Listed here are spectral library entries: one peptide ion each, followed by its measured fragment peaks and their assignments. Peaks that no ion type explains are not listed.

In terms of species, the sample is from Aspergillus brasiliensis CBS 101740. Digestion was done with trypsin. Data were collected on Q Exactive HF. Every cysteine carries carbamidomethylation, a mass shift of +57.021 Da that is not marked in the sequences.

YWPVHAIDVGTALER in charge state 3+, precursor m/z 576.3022
m/z 136.075 (I 100) Imm-Y, m/z 159.091 (I 23) Imm-W, m/z 175.118 (I 60) y1+, m/z 322.154 (I 51) a2+, m/z 350.148 (I 34) b2+,
m/z 591.318 (I 46) y11++, m/z 646.349 (I 48) y6+, m/z 745.426 (I 22) y7+, m/z 973.523 (I 52) y9+, m/z 1044.550 (I 49) y10+
Match probability: 99%

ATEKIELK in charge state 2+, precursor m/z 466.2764
m/z 74.060 (I 7) Imm-T, m/z 84.045 (I 7) Imm-E-H2O, m/z 84.081 (I 49) Imm-K-NH3, m/z 86.097 (I 84) Imm-L/I, m/z 102.055 (I 19) Imm-E,
m/z 129.102 (I 100) y1-H2O+, m/z 130.086 (I 30) y1-NH3+, m/z 145.097 (I 36) a2+, m/z 147.112 (I 56) y1+, m/z 155.081 (I 19) b2-H2O+,
m/z 173.092 (I 26) b2+, m/z 242.184 (I 7) y2-H2O+, m/z 260.196 (I 44) y2+, m/z 284.123 (I 8) b3-H2O+, m/z 371.229 (I 26) y3-H2O+,
m/z 389.236 (I 10) y3+, m/z 421.752 (I 5) y7-H2O++, m/z 430.758 (I 26) y7++, m/z 457.768 (I 5) p-NH3++, m/z 484.307 (I 7) y4-H2O+,
m/z 502.322 (I 22) y4+, m/z 543.310 (I 9) b5+, m/z 630.417 (I 18) y5+, m/z 672.356 (I 13) b6+, m/z 741.451 (I 6) y6-H2O+,
m/z 759.459 (I 16) y6+, m/z 860.512 (I 5) y7+
Match probability: 99%

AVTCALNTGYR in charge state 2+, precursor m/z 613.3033
m/z 86.097 (I 9) Imm-L/I, m/z 133.043 (I 10) Imm-C(cam), m/z 136.076 (I 4) Imm-Y, m/z 143.118 (I 100) a2+, m/z 171.112 (I 56) b2+,
m/z 175.119 (I 18) y1+, m/z 201.122 (I 7) int VT, m/z 204.079 (I 4) int CA-CO, m/z 232.074 (I 10) int CA, m/z 234.090 (I 9) int TC-CO,
m/z 244.075 (I 4) int TC-H2O, m/z 254.148 (I 8) b3-H2O+, m/z 262.085 (I 31) int TC, m/z 272.160 (I 12) b3+, m/z 315.113 (I 4) int TCA-H2O,
m/z 333.122 (I 22) int TCA, m/z 345.160 (I 5) int CAL, m/z 395.203 (I 13) y3+, m/z 414.180 (I 5) b4-H2O+, m/z 477.725 (I 4) y8++,
m/z 479.225 (I 5) y4-NH3+, m/z 485.215 (I 4) b5-H2O+, m/z 496.252 (I 20) y4+, m/z 528.249 (I 4) y9++, m/z 593.266 (I 8) y5-NH3+,
m/z 610.293 (I 50) y5+, m/z 723.377 (I 67) y6+, m/z 777.392 (I 5) y7-NH3+, m/z 794.414 (I 98) y7+, m/z 954.444 (I 46) y8+,
m/z 1055.492 (I 73) y9+
Match probability: 99%